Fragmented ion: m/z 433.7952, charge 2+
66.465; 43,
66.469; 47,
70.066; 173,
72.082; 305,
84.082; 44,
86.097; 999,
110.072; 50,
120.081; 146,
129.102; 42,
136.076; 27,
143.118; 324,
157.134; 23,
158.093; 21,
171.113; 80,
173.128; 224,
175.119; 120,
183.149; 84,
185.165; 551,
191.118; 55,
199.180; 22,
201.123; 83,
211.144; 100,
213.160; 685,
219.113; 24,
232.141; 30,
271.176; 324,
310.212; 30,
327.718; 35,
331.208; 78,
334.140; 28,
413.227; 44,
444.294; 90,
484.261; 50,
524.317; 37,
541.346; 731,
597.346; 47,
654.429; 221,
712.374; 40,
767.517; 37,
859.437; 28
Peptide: VLLPLVGR
Probability correct: 99%
Close rivals: -
Modifications: none; Molecular formula: C41H75N11O9; Monoisotopic mass: 865.5749 Da; Precursor error: +1.1 ppm; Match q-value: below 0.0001; Protein: PBS lyase HEAT-like repeat protein (MXAN_6961, Q1CWZ7); Location: 350-357; Precursor neutral mass: 865.576 Da; Residues the ladder does not order: none
Ion assignments: 175.119 is y1 | 232.141 is y2 | 331.208 is y3 | 444.294 is y4 | 541.346 is y5 | 271.176 is y5²⁺ | 654.429 is y6 | 327.718 is y6²⁺ | 767.517 is y7 | 213.160 is b2 | 158.093 is y1-NH3 | 524.317 is y5-NH3 | 185.165 is a2 | 183.149 is LP-CO internal | 211.144 is LP internal | 310.212 is PLV internal | 70.066 is imm(P) | 72.082 is imm(V) | 86.097 is imm(L/I)
Probably mixed in: GLSIAFDLATHR [z=3] - 171.113 is b2 | 413.227 is y3 | 484.261 is y4 | 597.346 is y5 | 712.374 is y6 | 859.437 is y7

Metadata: The sample was sourced from Myxococcus xanthus DK 1622. Conditions of this sample: strain: DK1622 derivative. Cleavage enzyme: trypsin. Acquisition was done on Q Exactive.